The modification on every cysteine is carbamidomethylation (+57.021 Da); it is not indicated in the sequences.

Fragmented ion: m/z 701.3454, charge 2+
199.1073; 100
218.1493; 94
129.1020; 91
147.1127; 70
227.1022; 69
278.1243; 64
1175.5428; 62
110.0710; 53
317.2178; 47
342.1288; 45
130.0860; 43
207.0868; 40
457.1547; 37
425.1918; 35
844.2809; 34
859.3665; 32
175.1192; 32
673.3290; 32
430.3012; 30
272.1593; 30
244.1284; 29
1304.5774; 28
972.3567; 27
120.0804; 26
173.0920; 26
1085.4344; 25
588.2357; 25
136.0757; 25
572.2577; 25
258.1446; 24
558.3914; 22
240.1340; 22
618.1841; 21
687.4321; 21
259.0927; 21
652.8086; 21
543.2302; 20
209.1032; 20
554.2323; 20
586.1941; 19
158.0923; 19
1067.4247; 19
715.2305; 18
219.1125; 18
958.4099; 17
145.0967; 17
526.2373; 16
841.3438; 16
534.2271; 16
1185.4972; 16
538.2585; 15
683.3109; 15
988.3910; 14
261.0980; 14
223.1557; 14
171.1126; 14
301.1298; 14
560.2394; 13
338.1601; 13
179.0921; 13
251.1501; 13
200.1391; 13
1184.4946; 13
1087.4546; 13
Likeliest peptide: PEDDEEEKLVAK [99%]
Mods: none
Monoisotopic mass: 1400.6671 Da
Intensity explained: 43%
Cleavages seen: 11 of 11
From protein: TBC1 domain family member 2B (TBC1D2B, Q9UPU7)
Position in protein: 603-614
Protein's organism: Homo sapiens
Precursor neutral mass: 1400.676 Da
Order not shown by the fragments: none
Peak assignments: 129.1020 y1-H2O; 130.0860 y1-NH3; 147.1127 y1; 199.1073 a2; 200.1391 y2-H2O; 218.1493 y2; 227.1022 b2; 317.2178 y3; 342.1288 b3; 430.3012 y4; 457.1547 b4; 534.2271 b9-H2O++; 543.2302 b9++; 558.3914 y5; 586.1941 b5; 652.8086 y11++; 687.4321 y6; 715.2305 b6; 844.2809 b7

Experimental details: Organism: Homo sapiens. Experimental condition: clinical group: histologically normal; time: adult; material: CD8+ T cells; extract: basic reversed-phase peptide fractionation; method: basic reversed-phase fractionation, LTQ Orbitrap Elite; fraction: 11. Fragmentation by HCD.